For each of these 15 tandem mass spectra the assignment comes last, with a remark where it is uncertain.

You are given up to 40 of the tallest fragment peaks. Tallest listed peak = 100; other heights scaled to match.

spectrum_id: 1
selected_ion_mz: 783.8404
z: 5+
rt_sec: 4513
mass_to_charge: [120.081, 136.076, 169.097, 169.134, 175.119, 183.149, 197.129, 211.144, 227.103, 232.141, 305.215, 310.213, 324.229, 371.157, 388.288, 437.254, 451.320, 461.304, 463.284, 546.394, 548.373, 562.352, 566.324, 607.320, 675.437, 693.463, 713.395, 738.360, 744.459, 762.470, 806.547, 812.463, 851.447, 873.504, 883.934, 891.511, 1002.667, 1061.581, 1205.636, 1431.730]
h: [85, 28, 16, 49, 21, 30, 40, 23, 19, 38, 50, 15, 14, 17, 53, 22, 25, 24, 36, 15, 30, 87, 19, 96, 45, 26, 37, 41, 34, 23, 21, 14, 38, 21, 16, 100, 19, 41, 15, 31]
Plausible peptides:
1. (tmtpro)-SAVLSEPVLFLK(tmtpro)PSTAYAPEGSPILMPAYTR at M+1 | strong
Fragment matches:
| m/z | ion |
|---|---|
| 120.081 | imm(F) |
| 136.076 | imm(Y) |
| 169.097 | int AP |
| 169.134 | int PV-CO |
| 175.119 | y1 |
| 183.149 | int PI-CO |
| 197.129 | int PV |
| 211.144 | int PI |
| 227.103 | int EP |
| 305.215 | tag ion |
| 310.213 | int PVL |
| 324.229 | int PIL |
| 371.157 | int PEGS |
| 463.284 | b2 |
| 546.394 | int LK(tmtpro) |
| 562.352 | b3 |
| 607.320 | y5 |
| 675.437 | b4 |
| 693.463 | int FLK(tmtpro) |
| 738.360 | y6 |
| 744.459 | b5-H2O |
| 762.470 | b5 |
| 806.547 | int LFLK(tmtpro) |
| 851.447 | y7 |
| 873.504 | b6-H2O |
| 891.511 | b6 |
| 1002.667 | int PVLFLK(tmtpro) |
| 1061.581 | y9 |
| 1205.636 | y11 |
| 1431.730 | y13 |

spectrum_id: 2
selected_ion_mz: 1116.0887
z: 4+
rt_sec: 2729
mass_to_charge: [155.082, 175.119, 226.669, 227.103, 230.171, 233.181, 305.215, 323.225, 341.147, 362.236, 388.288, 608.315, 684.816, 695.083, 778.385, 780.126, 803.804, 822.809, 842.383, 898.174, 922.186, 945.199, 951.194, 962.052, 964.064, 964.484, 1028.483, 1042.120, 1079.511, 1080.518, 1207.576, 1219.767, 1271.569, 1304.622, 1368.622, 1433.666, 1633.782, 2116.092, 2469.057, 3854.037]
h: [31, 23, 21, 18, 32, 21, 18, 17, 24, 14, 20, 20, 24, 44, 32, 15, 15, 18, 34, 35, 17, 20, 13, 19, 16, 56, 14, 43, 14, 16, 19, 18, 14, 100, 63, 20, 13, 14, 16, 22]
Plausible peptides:
1. (tmtpro)-GTK(tmtpro)GPGITGTK(tmtpro)GDPTGAGPEASLEPGADSVSM(ox)QAFSR at M+1 | strong
Fragment matches:
| m/z | ion |
|---|---|
| 175.119 | y1 |
| 305.215 | tag ion |
| 341.147 | int PGAD |
| 362.236 | b1 |
| 608.315 | y5 |
| 684.816 | y13^2 |
| 695.083 | b13^3 |
| 778.385 | y7-CH4SO |
| 780.126 | b16^3 |
| 803.804 | b17^3 |
| 822.809 | b18^3 |
| 842.383 | y7 |
| 898.174 | b20^3 |
| 964.484 | y9-CH4SO |
| 1028.483 | y9 |
| 1042.120 | b13^2 |
| 1079.511 | y10-CH4SO |
| 1080.518 | y10-CH4SO isotope |
| 1207.576 | y12-CH4SO |
| 1219.767 | b7 |
| 1271.569 | y12 |
| 1304.622 | y13-CH4SO |
| 1368.622 | y13 |
| 1433.666 | y14-CH4SO |
| 1633.782 | y16-CH4SO |

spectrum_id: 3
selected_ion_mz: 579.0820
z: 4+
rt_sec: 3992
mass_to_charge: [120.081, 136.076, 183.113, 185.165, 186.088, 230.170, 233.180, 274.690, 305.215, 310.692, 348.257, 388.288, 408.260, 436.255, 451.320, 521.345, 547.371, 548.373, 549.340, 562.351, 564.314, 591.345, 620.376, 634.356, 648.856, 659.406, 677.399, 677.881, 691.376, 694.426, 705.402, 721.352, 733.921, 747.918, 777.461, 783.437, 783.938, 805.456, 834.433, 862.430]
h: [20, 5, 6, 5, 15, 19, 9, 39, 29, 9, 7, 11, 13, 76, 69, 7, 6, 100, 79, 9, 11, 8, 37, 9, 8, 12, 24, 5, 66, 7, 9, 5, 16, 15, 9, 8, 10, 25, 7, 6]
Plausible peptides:
1. (tmtpro)-MIAGQVLDINLAAEPK(tmtpro) plus a sodium ion in place of a proton (+21.982 Da), site not determined | strong
Fragment matches:
| m/z | ion |
|---|---|
| 186.088 | int GQ |
| 274.690 | y2^2 |
| 305.215 | tag ion |
| 408.260 | a1 |
| 436.255 | b1 |
| 451.320 | y1 |
| 521.345 | a2 |
| 548.373 | y2 |
| 549.340 | b2 |
| 620.376 | b3 |
| 648.856 | y9^2 |
| 659.406 | y3-H2O |
| 677.399 | b4 |
| 705.402 | y10^2 |
| 777.461 | a5 |
| 805.456 | b5 |

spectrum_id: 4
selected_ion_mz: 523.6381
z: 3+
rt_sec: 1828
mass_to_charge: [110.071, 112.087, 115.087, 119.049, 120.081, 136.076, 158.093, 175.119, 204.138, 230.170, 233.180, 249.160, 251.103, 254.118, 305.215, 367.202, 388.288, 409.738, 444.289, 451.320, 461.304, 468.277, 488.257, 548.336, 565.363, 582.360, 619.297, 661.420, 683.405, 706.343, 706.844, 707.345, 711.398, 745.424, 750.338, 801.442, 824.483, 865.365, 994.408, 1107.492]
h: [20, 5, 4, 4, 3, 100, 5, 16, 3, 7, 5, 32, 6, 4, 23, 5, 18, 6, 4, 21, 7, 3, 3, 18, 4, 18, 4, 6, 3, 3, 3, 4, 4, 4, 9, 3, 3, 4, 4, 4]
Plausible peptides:
1. YIK(tmtpro)DYMK(tmtpro) | weak
Fragment matches:
| m/z | ion |
|---|---|
| 136.076 | imm(Y) |
| 249.160 | a2 |
| 305.215 | tag ion |
| 451.320 | y1 |
| 548.336 | int K(tmtpro)D |
| 582.360 | y2 |
| 661.420 | int IK(tmtpro)D |
| 711.398 | int K(tmtpro)DY |
| 745.424 | y3 |
| 824.483 | b4 |

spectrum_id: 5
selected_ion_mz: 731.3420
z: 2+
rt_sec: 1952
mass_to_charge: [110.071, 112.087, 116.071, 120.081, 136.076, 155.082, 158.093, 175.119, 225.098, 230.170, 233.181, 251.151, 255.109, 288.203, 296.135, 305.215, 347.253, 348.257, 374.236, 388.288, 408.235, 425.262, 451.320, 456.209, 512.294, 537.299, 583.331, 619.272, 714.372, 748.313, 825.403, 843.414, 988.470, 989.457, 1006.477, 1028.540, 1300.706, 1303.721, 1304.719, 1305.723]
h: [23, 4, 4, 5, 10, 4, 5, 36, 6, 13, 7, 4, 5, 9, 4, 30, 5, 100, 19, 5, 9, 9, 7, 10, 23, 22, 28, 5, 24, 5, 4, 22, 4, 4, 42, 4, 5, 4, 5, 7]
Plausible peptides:
1. (tmtpro)-C(triox)YEMASHLR | strong
Fragment matches:
| m/z | ion |
|---|---|
| 110.071 | imm(H) |
| 112.087 | imm(R-NH3) |
| 136.076 | imm(Y) |
| 158.093 | y1-NH3 |
| 175.119 | y1 |
| 225.098 | int SH |
| 251.151 | int HL |
| 288.203 | y2 |
| 296.135 | int ASH |
| 305.215 | tag ion |
| 408.235 | y3-NH3 |
| 425.262 | y3 |
| 456.209 | b1 |
| 512.294 | y4 |
| 583.331 | y5 |
| 619.272 | b2 |
| 714.372 | y6 |
| 748.313 | b3 |
| 825.403 | y7-H2O |
| 843.414 | y7 |
| 988.470 | y8-H2O |
| 989.457 | y8-NH3 |
| 1006.477 | y8 |

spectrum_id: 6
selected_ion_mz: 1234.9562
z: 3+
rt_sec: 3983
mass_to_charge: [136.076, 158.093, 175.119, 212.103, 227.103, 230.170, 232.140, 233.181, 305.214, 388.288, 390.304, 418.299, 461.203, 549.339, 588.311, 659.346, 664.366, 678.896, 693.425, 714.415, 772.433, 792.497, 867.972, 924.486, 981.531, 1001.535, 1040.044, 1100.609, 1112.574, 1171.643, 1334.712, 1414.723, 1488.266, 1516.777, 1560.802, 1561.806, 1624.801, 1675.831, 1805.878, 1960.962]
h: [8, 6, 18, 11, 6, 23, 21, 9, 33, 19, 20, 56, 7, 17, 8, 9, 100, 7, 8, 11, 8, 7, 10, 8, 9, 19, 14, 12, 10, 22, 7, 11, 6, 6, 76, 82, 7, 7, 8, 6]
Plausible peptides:
1. (tmtpro)-IMDPYK(tmtpro)ASYGVEDPEYAVTQLAQTTM(ox)R at M+1 | strong
Fragment matches:
| m/z | ion |
|---|---|
| 136.076 | imm(Y) |
| 158.093 | y1-NH3 |
| 175.119 | y1 |
| 212.103 | y3^2 |
| 305.214 | tag ion |
| 390.304 | a1 |
| 418.299 | b1 |
| 461.203 | int PEYA |
| 549.339 | b2 |
| 588.311 | y5-CH4SO |
| 659.346 | y6-CH4SO |
| 664.366 | b3 |
| 678.896 | b6^2 |
| 693.425 | int PYK(tmtpro) |
| 714.415 | b7^2 |
| 772.433 | y7-CH4SO |
| 867.972 | b10^2 |
| 924.486 | b5 |
| 1001.535 | y9-CH4SO |
| 1100.609 | y10-CH4SO |
| 1171.643 | y11-CH4SO |
| 1334.712 | y12-CH4SO |
| 1516.777 | b22-H2O^2 |
| 1560.802 | y14-CH4SO |
| 1561.806 | y14-CH4SO isotope |
| 1624.801 | y14 |
| 1675.831 | y15-CH4SO |
| 1960.962 | y18-CH4SO |

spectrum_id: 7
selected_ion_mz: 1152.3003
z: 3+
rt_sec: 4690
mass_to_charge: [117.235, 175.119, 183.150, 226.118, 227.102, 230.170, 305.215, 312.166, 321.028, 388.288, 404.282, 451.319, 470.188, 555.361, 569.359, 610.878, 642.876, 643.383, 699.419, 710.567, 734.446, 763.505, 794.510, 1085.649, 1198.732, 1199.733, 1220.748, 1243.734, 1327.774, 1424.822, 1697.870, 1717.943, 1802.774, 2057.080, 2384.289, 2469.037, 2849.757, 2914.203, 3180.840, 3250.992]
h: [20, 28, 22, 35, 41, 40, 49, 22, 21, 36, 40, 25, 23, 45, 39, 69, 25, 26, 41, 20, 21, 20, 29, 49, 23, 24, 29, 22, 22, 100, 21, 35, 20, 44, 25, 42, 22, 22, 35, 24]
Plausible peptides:
1. (tmtpro)-VSDK(tmtpro)VM(ox)IPQDEYPEINFVGLLIGPR at M+1 | strong
Fragment matches:
| m/z | ion |
|---|---|
| 175.119 | y1 |
| 305.215 | tag ion |
| 312.166 | y3-NH3 |
| 404.282 | b1 |
| 470.188 | int PQDE |
| 555.361 | y5 |
| 569.359 | b5^2 |
| 642.876 | b6^2 |
| 643.383 | b6^2 isotope |
| 699.419 | b7^2 |
| 1085.649 | y10 |
| 1198.732 | y11 |
| 1199.733 | y11 isotope |
| 1220.748 | b6-CH4SO |
| 1327.774 | y12 |
| 1424.822 | y13 |
| 2057.080 | y18 |

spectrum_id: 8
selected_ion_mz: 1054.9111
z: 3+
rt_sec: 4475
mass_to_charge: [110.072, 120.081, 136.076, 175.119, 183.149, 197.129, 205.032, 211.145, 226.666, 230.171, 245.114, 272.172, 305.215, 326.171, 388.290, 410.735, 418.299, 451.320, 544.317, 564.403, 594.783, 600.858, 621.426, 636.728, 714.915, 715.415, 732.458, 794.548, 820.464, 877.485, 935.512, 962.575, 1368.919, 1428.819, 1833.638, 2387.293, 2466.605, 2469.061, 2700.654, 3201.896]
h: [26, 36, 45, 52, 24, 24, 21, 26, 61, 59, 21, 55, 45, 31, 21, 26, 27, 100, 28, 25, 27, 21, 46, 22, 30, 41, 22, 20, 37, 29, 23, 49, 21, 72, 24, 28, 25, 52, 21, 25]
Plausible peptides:
1. (tmtpro)-RFPDGIPLLDPIDDMGIQDQGLK(tmtpro) at M+1 | strong
Fragment matches:
| m/z | ion |
|---|---|
| 120.081 | imm(F) |
| 305.215 | tag ion |
| 326.171 | int LDP |
| 410.735 | b4^2 |
| 451.320 | y1 |
| 544.317 | b7^2 |
| 564.403 | y2 |
| 600.858 | b8^2 |
| 621.426 | y3 |
| 714.915 | b10^2 |
| 715.415 | b10^2 isotope |
| 732.458 | y4-NH3 |
| 820.464 | b4 |
| 877.485 | b5 |
| 1428.819 | b10 |

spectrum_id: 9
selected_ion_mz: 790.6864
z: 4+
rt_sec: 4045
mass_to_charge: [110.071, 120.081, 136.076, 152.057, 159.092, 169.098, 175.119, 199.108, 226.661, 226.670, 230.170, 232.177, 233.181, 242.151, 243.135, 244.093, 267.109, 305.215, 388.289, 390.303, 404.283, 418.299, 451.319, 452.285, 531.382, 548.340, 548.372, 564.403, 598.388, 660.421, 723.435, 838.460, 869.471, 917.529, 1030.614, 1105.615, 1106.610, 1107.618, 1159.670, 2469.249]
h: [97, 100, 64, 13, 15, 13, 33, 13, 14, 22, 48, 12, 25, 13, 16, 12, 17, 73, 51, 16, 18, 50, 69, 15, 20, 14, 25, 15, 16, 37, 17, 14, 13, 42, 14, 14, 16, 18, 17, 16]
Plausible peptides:
1. (tmtpro)-LLEEQLQ(deam)HEISNK(tmtpro)MEEFK(tmtpro) at M+1 | very weak
2. (tmtpro)-LLEEQLQHEISNK(tmtpro)MEEFK(tmtpro) at M+2 | very weak
3. (tmtpro)-LLEEQLQHEISN(deam)K(tmtpro)MEEFK(tmtpro) at M+1 | very weak
The extra dalton could be deamidation or an isotope peak.
Fragment matches, taking the likeliest candidate:
| m/z | ion |
|---|---|
| 110.071 | imm(H) |
| 120.081 | imm(F) |
| 242.151 | int QL |
| 243.135 | int LE |
| 267.109 | int Q(deam)H |
| 305.215 | tag ion |
| 390.303 | a1 |
| 418.299 | b1 |
| 451.319 | y1 |
| 531.382 | b2 |
| 598.388 | y2 |
| 660.421 | b3 |
| 838.460 | y4-H2O |
| 917.529 | b5 |
| 1030.614 | b6 |

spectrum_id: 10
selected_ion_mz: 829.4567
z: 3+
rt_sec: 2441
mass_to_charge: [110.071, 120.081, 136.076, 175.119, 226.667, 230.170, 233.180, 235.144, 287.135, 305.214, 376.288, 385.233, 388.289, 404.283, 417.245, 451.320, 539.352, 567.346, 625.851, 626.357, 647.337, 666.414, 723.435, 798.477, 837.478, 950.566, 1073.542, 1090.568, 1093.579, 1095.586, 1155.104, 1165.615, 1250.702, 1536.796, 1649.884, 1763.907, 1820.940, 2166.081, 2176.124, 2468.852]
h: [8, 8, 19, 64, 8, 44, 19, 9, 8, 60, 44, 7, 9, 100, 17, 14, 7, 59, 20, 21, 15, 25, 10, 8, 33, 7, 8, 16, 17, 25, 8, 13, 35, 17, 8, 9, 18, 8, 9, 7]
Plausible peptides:
1. (tmtpro)-VYVGNLGNN(deam)GNK(tmtpro)TELER | very strong
Fragment matches:
| m/z | ion |
|---|---|
| 136.076 | imm(Y) |
| 175.119 | y1 |
| 287.135 | y2-NH3 |
| 305.214 | tag ion |
| 376.288 | a1 |
| 404.283 | b1 |
| 417.245 | y3 |
| 539.352 | a2 |
| 567.346 | b2 |
| 625.851 | y8^2 |
| 626.357 | y8^2 isotope |
| 647.337 | y5 |
| 666.414 | b3 |
| 723.435 | b4 |
| 837.478 | b5 |
| 950.566 | b6 |
| 1250.702 | y8 |
| 1536.796 | y11 |
| 1649.884 | y12 |
| 1763.907 | y13 |
| 1820.940 | y14 |

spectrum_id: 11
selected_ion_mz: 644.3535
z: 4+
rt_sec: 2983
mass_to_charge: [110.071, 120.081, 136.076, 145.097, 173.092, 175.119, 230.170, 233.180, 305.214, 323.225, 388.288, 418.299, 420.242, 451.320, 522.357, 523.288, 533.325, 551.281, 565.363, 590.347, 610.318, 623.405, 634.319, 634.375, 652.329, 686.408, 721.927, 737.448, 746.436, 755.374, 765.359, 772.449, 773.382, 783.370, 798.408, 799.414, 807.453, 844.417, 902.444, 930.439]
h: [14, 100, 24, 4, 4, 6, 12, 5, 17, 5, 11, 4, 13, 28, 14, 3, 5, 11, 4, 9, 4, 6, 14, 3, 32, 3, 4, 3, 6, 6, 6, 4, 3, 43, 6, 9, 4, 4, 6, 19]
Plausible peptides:
1. (tmtpro)-DMTMFVTASK(tmtpro)DNTAK(tmtpro) at M+2 | very strong
Fragment matches:
| m/z | ion |
|---|---|
| 120.081 | imm(F) |
| 145.097 | int TA-CO |
| 173.092 | int TA |
| 305.214 | tag ion |
| 420.242 | b1 |
| 451.320 | y1 |
| 522.357 | y2 |
| 523.288 | a2 |
| 551.281 | b2 |
| 623.405 | y3 |
| 634.319 | b3-H2O |
| 634.375 | y6-NH3^2 |
| 652.329 | b3 |
| 686.408 | y7^2 |
| 721.927 | y8^2 |
| 737.448 | y4 |
| 755.374 | a4 |
| 765.359 | b4-H2O |
| 772.449 | y9^2 |
| 783.370 | b4 |
| 902.444 | a5 |
| 930.439 | b5 |

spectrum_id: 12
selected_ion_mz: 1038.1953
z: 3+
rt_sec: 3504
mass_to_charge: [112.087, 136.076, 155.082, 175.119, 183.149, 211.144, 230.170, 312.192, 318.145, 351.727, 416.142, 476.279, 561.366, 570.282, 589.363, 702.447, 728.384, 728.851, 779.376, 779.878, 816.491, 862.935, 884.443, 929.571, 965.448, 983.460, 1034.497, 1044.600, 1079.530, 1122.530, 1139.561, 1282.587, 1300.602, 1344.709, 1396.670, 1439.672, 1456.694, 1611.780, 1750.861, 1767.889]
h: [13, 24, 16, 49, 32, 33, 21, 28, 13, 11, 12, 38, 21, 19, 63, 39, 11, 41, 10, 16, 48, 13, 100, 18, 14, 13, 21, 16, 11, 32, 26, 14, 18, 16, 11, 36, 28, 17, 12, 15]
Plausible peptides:
1. (tmtpro)-GNILNLN(deam)GAGDPLTPGYPANEYAYRR at M+1 | strong
Fragment matches:
| m/z | ion |
|---|---|
| 112.087 | imm(R-NH3) |
| 136.076 | imm(Y) |
| 155.082 | int PG |
| 175.119 | y1 |
| 183.149 | int PL-CO |
| 211.144 | int PL |
| 312.192 | int PLT |
| 318.145 | int PGY |
| 476.279 | b2 |
| 561.366 | a3 |
| 570.282 | y9^2 |
| 589.363 | b3 |
| 702.447 | b4 |
| 728.384 | y5 |
| 728.851 | y12^2 |
| 779.376 | y13^2 |
| 779.878 | y13^2 isotope |
| 816.491 | b5 |
| 884.443 | y15^2 |
| 929.571 | b6 |
| 1034.497 | y19^2 |
| 1044.600 | b7 |
| 1122.530 | y9-NH3 |
| 1139.561 | y9 |
| 1344.709 | b11 |
| 1439.672 | y12-NH3 |
| 1456.694 | y12 |
| 1750.861 | y15-NH3 |
| 1767.889 | y15 |

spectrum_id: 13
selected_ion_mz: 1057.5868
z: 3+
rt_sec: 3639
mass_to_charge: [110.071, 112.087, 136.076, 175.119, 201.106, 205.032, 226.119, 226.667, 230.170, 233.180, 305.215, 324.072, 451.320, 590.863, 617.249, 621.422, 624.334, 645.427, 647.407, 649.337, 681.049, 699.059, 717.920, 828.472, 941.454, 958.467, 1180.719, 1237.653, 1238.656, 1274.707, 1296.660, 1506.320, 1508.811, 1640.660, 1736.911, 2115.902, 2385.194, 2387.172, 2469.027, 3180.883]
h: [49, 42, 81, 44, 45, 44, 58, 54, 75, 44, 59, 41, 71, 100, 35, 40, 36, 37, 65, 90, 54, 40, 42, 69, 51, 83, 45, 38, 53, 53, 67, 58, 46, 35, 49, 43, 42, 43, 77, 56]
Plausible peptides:
1. (tmtpro)-K(tmtpro)AGSVELPAPSPMPQLPPDTLEMR at M+1 | strong
Fragment matches:
| m/z | ion |
|---|---|
| 112.087 | imm(R-NH3) |
| 175.119 | y1 |
| 305.215 | tag ion |
| 590.863 | b6^2 |
| 647.407 | b7^2 |
| 649.337 | y5 |
| 958.467 | y8 |
| 1180.719 | b6 |
| 1296.660 | y11 |

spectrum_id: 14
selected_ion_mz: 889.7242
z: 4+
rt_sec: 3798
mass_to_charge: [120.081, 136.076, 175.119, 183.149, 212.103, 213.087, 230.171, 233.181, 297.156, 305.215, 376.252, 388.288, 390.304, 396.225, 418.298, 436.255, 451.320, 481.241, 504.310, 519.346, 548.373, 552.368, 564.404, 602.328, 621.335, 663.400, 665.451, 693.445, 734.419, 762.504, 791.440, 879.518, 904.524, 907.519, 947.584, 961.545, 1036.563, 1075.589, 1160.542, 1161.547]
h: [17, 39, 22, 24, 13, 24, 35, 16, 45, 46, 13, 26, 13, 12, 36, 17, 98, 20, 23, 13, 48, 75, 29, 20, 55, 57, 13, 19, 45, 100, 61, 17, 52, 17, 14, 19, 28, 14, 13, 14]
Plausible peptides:
1. (tmtpro)-MGQLGLGNQTDAVPSPAQIM(ox)YNGQPITK(tmtpro) at M+2 | moderate
2. (tmtpro)-MGQLGLGNQTDAVPSPAQIM(ox)YN(deam)GQPITK(tmtpro) at M+1 | very weak
The extra dalton could be deamidation or an isotope peak.
Fragment matches, taking the likeliest candidate:
| m/z | ion |
|---|---|
| 136.076 | imm(Y) |
| 297.156 | int PAQ |
| 305.215 | tag ion |
| 396.225 | int GQPI |
| 436.255 | b1 |
| 451.320 | y1 |
| 481.241 | int PSPAQ |
| 552.368 | y2 |
| 621.335 | b3 |
| 665.451 | y3 |
| 734.419 | b4 |
| 762.504 | y4 |
| 791.440 | b5 |
| 904.524 | b6 |
| 947.584 | y6 |
| 961.545 | b7 |
| 1075.589 | b8 |

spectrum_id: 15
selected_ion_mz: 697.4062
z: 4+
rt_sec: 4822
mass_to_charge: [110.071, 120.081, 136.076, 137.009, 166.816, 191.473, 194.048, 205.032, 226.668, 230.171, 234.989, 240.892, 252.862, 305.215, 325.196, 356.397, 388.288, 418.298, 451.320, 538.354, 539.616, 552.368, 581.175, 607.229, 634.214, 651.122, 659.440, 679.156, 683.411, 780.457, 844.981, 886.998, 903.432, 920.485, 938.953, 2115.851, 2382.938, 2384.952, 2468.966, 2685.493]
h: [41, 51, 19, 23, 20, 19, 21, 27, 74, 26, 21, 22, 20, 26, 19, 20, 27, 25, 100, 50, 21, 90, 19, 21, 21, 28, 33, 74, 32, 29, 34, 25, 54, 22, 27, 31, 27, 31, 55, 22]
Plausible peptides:
1. (tmtpro)-LLQIIERYPEETLSLMTK(tmtpro) at M+1 | strong
Fragment matches:
| m/z | ion |
|---|---|
| 136.076 | imm(Y) |
| 305.215 | tag ion |
| 418.298 | b1 |
| 451.320 | y1 |
| 552.368 | y2 |
| 659.440 | b3 |
| 683.411 | y3 |
| 780.457 | b10^2 |
| 844.981 | b11^2 |
| 886.998 | b12-NH3^2 |

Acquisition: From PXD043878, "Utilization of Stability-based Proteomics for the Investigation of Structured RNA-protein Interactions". The biological source of the sample is Homo sapiens. Conditions of this sample: strain: LNCaP; material: nuclear lysate. Proteins were subjected to digestion with trypsin. How were the spectra acquired? On Orbitrap Exploris 480, using HCD.